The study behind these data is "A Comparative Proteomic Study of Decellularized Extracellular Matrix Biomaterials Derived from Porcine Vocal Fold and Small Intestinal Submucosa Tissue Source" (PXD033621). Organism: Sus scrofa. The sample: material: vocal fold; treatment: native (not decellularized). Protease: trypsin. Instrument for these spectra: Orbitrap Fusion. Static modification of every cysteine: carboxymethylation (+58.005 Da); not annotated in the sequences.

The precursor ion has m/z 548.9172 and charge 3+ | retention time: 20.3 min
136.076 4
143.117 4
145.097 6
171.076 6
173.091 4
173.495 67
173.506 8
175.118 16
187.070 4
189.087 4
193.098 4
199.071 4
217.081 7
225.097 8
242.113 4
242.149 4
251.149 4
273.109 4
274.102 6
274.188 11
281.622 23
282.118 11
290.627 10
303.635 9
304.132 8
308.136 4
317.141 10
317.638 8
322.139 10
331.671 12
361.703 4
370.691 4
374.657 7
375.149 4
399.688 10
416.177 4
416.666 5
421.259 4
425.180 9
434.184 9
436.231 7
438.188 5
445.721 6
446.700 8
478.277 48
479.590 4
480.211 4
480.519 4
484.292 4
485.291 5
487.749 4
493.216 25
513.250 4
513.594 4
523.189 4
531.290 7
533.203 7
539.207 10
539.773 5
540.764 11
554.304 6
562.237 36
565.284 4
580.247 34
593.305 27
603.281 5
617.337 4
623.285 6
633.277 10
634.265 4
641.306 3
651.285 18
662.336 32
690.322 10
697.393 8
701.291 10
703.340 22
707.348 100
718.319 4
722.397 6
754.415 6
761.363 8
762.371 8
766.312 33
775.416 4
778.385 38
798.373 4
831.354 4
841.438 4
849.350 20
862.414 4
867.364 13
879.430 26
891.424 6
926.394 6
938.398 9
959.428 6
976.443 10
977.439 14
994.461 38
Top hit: HSGPNSADTANDGFVR (0.99)
Chemical formula: C67H101N23O26
Calculated monoisotopic mass: 1643.7288 Da
Backbone bonds with an ion: 13 of 15
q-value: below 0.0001
Observed mass: 1643.730 Da
What each peak is: 175.12 (y1+), 274.19 (y2+), 421.26 (y3+), 478.28 (y4+), 593.31 (y5+), 707.35 (y6+), 778.39 (y7+), 879.43 (y8+), 994.46 (y9+), 225.10 (b2+), 282.12 (b3+), 493.22 (b5+), 580.25 (b6+), 290.63 (b6++), 651.29 (b7+), 766.31 (b8+), 867.36 (b9+), 434.18 (b9++), 938.40 (b10+), 690.32 (y6-NH3+), 761.36 (y7-NH3+), 862.41 (y8-NH3+), 976.44 (y9-H2O+), 977.44 (y9-NH3+), 562.24 (b6-H2O+), 281.62 (b6-H2O++), 633.28 (b7-H2O+), 317.14 (b7-H2O++), 374.66 (b8-H2O++), 375.15 (b8-NH3++), 849.35 (b9-H2O+), 425.18 (b9-H2O++), 145.10 (internal-TA-CO), 173.09 (internal-TA), 187.07 (internal-AD), 189.09 (internal-DT-CO), 199.07 (internal-DT-H2O), 217.08 (internal-DT), 242.11 (internal-SGP), 274.10 (internal-SAD)